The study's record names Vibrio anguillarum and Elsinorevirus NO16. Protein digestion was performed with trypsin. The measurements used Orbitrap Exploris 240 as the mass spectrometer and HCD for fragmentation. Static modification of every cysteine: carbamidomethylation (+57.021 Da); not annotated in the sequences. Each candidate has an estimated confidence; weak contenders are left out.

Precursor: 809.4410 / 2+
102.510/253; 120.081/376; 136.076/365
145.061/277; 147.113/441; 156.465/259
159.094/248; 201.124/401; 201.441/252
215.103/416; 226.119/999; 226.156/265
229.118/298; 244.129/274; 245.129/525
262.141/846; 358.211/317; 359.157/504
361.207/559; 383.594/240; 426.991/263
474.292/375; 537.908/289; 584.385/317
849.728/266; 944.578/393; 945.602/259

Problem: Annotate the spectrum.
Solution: 226.119 is b3-H2O | 262.141 is y2 | 361.207 is y3 | 245.129 is PF internal | 359.157 is b4 | 147.113 is y1 | 215.103 is VD internal | 201.124 is DL-CO internal | 944.578 is y8 | 120.081 is imm(F) | 474.292 is y4 | 358.211 is PFI internal | 229.118 is DL internal | 145.061 is b2 | 244.129 is b3

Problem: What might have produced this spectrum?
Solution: {"GSVDLDSPFILLVDK": "high"}

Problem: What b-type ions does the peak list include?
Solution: b2, b3 and b4.